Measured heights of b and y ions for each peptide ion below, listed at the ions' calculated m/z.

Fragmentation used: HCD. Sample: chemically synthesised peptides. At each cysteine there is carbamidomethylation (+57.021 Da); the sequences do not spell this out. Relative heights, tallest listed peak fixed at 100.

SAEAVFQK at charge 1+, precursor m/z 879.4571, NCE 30
147.113 7 y_1
159.076 15 b_2
275.171 23 y_2
288.119 33 b_3
359.156 89 b_4
422.240 100 y_3
458.225 55 b_5
521.308 25 y_4
592.345 16 y_5
605.293 16 b_6
721.388 7 y_6

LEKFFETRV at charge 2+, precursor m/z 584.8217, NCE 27
243.134 17 b_2
371.229 10 b_3
375.235 17 y_3
463.758 100 y_7++
504.278 14 y_4
518.297 22 b_4
526.282 8 b_8++
528.280 22 y_8++
651.346 57 y_5
665.366 3 b_5
794.408 5 b_6
798.414 83 y_6
926.509 29 y_7
1055.552 5 y_8

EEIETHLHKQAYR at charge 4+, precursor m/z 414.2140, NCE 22
259.092 1 b_2
333.190 6 y_5++
351.530 5 y_8+++
385.212 37 y_9+++
401.720 4 y_6++
409.219 5 y_3
428.227 100 y_10+++
458.262 6 y_7++
465.921 96 y_11+++
508.935 3 y_12+++
526.791 5 y_8++
537.278 5 y_4
577.315 14 y_9++
641.836 8 y_10++

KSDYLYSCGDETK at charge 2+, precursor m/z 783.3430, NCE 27
147.113 14 y_1
216.134 14 b_2
248.160 43 y_2
331.161 29 b_3
377.203 29 y_3
494.225 14 b_4
607.309 43 b_5
709.282 29 y_6
770.372 43 b_6
796.314 86 y_7
959.378 100 y_8
1072.462 43 y_9
1189.483 29 b_10
1235.525 43 y_10
1318.526 29 b_11
1350.552 29 y_11
1419.573 14 b_12
1437.584 86 y_12

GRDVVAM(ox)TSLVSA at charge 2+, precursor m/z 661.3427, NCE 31
177.087 64 y_2
214.130 2 b_2
276.155 13 y_3
299.669 3 b_6++
329.157 3 b_3
373.187 23 b_7++
423.711 10 b_8++
428.225 5 b_4
467.227 11 b_9++
523.769 7 b_10++
527.294 23 b_5
573.303 4 b_11++
598.331 15 b_6
616.819 6 b_12++
745.366 19 b_7
846.414 12 b_8
933.446 44 b_9
1046.530 100 b_10
1145.598 40 b_11